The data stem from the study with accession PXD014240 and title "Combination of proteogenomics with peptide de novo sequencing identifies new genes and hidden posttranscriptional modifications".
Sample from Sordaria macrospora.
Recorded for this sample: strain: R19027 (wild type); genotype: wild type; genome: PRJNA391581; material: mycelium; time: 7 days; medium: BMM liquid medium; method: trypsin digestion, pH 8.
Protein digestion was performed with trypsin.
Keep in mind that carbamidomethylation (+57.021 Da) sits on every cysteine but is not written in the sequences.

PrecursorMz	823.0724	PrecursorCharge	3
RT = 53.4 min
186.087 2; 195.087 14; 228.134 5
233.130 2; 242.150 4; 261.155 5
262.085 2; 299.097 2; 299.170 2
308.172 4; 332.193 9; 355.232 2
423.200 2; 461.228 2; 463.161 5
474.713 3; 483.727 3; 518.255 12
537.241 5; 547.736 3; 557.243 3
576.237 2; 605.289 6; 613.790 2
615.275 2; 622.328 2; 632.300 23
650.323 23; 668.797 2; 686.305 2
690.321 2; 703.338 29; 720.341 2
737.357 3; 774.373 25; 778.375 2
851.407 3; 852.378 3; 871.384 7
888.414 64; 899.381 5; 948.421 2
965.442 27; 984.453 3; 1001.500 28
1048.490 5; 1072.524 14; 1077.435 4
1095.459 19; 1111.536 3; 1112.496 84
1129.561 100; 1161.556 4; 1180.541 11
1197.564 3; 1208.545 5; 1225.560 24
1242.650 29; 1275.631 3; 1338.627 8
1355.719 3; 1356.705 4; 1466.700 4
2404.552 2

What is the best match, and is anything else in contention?
GHLDNISNNM[+15.9949]LIGAINAANGEANK
Confidence: firm, 99%
Other possibilities: none

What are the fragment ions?
186.087 = internal NA | 195.087 = b2 | 228.134 = internal NI | 242.150 = internal IGA | 261.155 = y2 | 262.085 = internal NM[+15.9949] | 299.170 = internal AIN | 308.172 = b3 | 332.193 = y3 | 355.232 = internal LIGA | 423.200 = b4 | 461.228 = y4 | 463.161 = internal SNNM[+15.9949] | 474.713 = b9-NH3++ | 518.255 = y5 | 537.241 = b5 | 547.736 = b10-H2O++ | 615.275 = y6-NH3 | 622.328 = a6 | 632.300 = y6 | 650.323 = b6 | 686.305 = y7-NH3 | 703.338 = y7 | 720.341 = b7-NH3 | 737.357 = b7 | 774.373 = y8 | 851.407 = b8 | 871.384 = y9-NH3 | 888.414 = y9 | 948.421 = b9-NH3 | 965.442 = b9 | 1001.500 = y10 | 1072.524 = y11 | 1095.459 = b10-NH3 | 1111.536 = y12-H2O | 1129.561 = y12 | 1161.556 = b11-CH4SO | 1197.564 = a11 | 1208.545 = b11-NH3 | 1225.560 = b11 | 1242.650 = y13 | 1338.627 = b12 | 1355.719 = y14 | 1466.700 = b14